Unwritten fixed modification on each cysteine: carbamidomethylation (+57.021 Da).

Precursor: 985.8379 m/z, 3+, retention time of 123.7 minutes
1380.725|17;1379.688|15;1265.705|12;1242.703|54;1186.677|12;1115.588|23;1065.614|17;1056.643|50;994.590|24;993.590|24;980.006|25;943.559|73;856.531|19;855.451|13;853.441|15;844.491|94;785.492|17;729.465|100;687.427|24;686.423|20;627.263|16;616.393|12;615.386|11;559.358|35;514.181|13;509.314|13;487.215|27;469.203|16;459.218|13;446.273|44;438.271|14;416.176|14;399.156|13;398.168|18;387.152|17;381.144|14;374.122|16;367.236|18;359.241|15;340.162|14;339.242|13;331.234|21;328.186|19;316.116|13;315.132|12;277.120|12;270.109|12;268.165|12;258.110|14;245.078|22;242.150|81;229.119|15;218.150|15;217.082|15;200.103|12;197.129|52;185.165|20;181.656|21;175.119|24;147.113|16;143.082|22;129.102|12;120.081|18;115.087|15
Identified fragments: 115.087 = a2; 120.081 = immonium F; 129.102 = y1-H2O; 143.082 = b2; 147.113 = y1; 218.150 = y2; 242.150 = b3; 331.234 = y3; 615.386 = y6; 686.423 = y7; 785.492 = y8; 856.531 = y9; 993.590 = y10; 994.590 = y10 M+1
Plausible peptides: {"AAVIDEEGTLTFSELDEAAHAVANGLLAK": "probable, 90%"}
Modifications: none
Mass error: +1.5 ppm
Share of listed intensity explained: 21%
Backbone bonds with an ion: 10 of 28
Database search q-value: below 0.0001
Protein's organism: Mycobacterium tuberculosis

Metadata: The sample was prepared from Mycobacterium tuberculosis H37Rv. Enzymatic digestion was performed using trypsin. Note that the instrument was Orbitrap Eclipse.